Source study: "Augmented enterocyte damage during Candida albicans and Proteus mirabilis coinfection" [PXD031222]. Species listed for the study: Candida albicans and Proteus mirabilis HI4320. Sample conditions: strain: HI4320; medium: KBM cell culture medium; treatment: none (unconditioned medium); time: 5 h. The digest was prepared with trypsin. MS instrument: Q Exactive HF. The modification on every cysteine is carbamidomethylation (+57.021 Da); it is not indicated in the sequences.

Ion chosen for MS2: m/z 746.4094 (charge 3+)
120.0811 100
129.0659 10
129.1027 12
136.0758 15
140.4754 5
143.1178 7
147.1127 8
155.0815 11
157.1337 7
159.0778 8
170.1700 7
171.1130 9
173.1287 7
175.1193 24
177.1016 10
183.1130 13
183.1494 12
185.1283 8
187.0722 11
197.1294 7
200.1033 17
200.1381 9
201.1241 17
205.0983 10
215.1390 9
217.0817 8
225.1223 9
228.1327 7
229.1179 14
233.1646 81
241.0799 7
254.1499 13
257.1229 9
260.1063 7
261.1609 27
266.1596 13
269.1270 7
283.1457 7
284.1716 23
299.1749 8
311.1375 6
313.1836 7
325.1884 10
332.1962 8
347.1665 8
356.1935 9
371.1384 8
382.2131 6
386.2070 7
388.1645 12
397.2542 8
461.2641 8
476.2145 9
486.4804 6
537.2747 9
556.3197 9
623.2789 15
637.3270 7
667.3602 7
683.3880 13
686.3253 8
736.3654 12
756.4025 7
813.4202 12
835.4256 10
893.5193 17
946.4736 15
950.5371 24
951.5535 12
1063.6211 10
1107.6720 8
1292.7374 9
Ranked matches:
* FIAQMGAQVVELGPINATIHK: 99%
Modifications: none | Error: +1.1 ppm | Explained intensity: 45% | Cleavages seen: 10 of 20 | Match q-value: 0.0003
Ion assignments: 120.0811 (imm(F)), 129.1027 (y1-H2O), 147.1127 (y1), 233.1646 (a2), 257.1229 (int GAQ), 260.1063 (int MGA), 261.1609 (b2), 266.1596 (y2-H2O), 284.1716 (y2), 325.1884 (int PIN), 332.1962 (b3), 356.1935 (int GAQV), 388.1645 (int AQMG), 397.2542 (y3), 683.3880 (y6), 893.5193 (y8), 946.4736 (b9), 950.5371 (y9), 1063.6211 (y10)
Probably mixed in: GEVAGIGSEEEDDIVIFEGDR [z=3] - 175.1193 (y1), 187.0722 (b2), 347.1665 (y3), 623.2789 (y5), 736.3654 (y6), 835.4256 (y7)